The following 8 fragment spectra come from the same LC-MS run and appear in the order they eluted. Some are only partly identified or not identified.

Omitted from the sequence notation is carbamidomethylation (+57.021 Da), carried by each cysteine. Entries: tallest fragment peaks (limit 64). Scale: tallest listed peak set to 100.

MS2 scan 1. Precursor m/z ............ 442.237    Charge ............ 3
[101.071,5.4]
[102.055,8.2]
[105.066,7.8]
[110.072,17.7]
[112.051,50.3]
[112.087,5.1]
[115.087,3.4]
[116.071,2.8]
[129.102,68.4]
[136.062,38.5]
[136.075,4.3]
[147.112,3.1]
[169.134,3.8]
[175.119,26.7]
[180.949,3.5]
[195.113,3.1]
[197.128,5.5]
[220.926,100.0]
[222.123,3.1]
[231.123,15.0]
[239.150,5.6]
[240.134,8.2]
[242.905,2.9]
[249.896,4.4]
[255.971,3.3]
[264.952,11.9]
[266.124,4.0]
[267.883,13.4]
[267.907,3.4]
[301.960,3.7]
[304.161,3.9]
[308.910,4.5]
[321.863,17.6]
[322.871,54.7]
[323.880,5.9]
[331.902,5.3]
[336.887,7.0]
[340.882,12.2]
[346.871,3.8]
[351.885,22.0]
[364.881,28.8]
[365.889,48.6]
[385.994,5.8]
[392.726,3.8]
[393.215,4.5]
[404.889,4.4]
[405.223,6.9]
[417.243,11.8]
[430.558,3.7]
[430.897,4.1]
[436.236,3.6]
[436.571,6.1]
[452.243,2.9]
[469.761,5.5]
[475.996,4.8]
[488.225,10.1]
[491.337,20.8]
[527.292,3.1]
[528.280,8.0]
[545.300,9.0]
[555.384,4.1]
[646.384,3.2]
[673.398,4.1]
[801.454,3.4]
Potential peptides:
* EEKHQKQLER 0.90
Share of listed intensity explained: 15%
Assigned peaks:
* 101.071 = immonium Q
* 102.055 = a1
* 110.072 = immonium H
* 112.087 = immonium R-NH3
* 175.119 = y1
* 304.161 = y2
* 417.243 = y3
* 436.236 = precursor-H2O³⁺
* 469.761 = y7²⁺
* 527.292 = y4-H2O
* 528.280 = y4-NH3
* 545.300 = y4
* 673.398 = y5
* 801.454 = y6

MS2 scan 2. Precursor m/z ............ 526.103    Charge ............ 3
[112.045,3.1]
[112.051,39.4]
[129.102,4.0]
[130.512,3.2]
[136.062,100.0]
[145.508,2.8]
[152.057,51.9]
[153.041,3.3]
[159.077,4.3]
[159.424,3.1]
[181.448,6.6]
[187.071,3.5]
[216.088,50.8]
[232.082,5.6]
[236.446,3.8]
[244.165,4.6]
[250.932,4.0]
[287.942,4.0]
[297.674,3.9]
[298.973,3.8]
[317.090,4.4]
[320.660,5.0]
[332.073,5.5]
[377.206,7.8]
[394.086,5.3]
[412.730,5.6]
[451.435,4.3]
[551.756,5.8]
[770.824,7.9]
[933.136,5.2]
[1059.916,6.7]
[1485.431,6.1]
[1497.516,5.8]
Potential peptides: no reliable match

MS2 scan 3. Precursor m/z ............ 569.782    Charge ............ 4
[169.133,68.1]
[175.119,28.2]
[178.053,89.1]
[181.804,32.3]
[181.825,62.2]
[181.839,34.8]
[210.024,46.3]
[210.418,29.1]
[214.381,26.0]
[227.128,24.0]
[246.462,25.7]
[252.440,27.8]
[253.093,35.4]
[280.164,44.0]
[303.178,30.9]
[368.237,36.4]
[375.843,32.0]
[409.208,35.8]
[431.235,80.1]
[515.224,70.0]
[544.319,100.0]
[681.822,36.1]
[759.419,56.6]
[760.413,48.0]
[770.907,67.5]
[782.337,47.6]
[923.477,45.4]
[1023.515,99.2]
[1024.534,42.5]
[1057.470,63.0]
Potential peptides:
* VYHDPSTQEPVTYSQLQQR 0.90
Share of listed intensity explained: 39%
Assigned peaks:
* 175.119 = y1
* 303.178 = y2
* 431.235 = y3
* 515.224 = b4
* 544.319 = y4
* 759.419 = y6
* 782.337 = b7-H2O
* 1023.515 = y8
* 1057.470 = b9

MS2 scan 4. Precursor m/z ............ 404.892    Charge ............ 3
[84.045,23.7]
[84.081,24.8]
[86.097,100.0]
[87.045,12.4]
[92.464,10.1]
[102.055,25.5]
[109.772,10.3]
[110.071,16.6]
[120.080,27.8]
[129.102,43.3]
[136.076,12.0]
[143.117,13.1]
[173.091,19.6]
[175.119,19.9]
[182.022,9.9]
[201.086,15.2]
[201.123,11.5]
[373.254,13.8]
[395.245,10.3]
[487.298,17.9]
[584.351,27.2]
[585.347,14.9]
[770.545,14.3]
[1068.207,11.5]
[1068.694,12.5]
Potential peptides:
* AEVSELPNVVR 0.99
Share of listed intensity explained: 51%
Assigned peaks:
* 84.045 = immonium E-H2O
* 86.097 = immonium L/I
* 102.055 = immonium E
* 173.091 = a2
* 175.119 = y1
* 201.086 = b2
* 373.254 = y3
* 487.298 = y4
* 584.351 = y5

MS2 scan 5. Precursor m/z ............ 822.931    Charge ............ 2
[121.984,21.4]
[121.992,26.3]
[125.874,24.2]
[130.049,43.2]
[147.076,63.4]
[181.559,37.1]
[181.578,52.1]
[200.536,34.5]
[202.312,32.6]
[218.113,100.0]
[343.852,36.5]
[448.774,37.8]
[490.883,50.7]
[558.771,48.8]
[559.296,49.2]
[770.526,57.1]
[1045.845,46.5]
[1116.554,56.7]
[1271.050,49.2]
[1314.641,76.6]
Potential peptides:
* TGNAGSRLACGVIGIAQ 0.60
Assigned peaks:
* 130.049 = y1-NH3
* 147.076 = y1
* 218.113 = y2
* 1314.641 = b14

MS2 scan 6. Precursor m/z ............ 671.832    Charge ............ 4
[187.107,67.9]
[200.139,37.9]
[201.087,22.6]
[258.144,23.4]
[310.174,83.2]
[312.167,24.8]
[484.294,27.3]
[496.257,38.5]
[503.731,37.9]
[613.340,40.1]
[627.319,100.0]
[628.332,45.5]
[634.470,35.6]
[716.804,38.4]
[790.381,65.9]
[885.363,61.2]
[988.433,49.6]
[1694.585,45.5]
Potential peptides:
* DVRQQYESVAAKNLQEAEEWYK 0.60
Assigned peaks:
* 187.107 = a2
* 200.139 = internal AK
* 201.087 = internal EA
* 258.144 = internal SVA
* 310.174 = y2
* 496.257 = y3
* 503.731 = b8²⁺
* 627.319 = b5
* 790.381 = b6

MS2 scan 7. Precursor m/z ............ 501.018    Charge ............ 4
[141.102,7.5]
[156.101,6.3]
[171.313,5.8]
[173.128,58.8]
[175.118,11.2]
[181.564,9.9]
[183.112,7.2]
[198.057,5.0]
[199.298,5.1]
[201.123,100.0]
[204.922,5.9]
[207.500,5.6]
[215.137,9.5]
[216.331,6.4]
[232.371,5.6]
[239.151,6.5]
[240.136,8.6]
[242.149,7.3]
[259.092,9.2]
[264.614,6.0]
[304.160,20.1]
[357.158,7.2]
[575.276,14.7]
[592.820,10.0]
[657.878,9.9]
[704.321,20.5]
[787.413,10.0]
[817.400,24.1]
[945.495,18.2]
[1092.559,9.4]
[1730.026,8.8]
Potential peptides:
* DLSLEEIQKKLEAAEER 0.90
Share of listed intensity explained: 51%
Assigned peaks:
* 175.118 = y1
* 201.123 = a2
* 242.149 = internal IQ
* 259.092 = internal EE
* 304.160 = y2
* 575.276 = y5
* 704.321 = y6
* 817.400 = y7
* 945.495 = y8

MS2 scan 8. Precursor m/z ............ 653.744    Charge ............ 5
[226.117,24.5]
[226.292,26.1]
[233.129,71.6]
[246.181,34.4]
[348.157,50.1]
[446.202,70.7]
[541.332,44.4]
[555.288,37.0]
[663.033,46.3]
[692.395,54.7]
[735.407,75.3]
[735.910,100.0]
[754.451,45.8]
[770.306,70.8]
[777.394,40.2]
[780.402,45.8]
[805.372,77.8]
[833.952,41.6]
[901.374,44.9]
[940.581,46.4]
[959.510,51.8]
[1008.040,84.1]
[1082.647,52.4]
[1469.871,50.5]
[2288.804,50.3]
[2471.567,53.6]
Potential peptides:
* SYKGGPGSAVSPYPSFNVSSDVAALHKAIMVK 0.60
Assigned peaks:
* 246.181 = y2
* 541.332 = y10²⁺
* 735.407 = y14²⁺
* 735.910 = y14²⁺ isotope
* 777.394 = a9
* 805.372 = b9

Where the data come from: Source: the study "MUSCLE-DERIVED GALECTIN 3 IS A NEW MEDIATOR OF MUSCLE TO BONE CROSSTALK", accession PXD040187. The sample material stems from Mus musculus. Cell proteins acetone-precipitated, dissolved in urea, trypsin-digested, reduced with DTT, alkylated with IAA, C18 cleanup; C18 Hypersil Gold 90 min gradient; Q Exactive DDA top7, CID with ion-trap fragment spectra; spectral counting. Enzyme used for proteolysis: trypsin. Spectra were acquired on Q Exactive.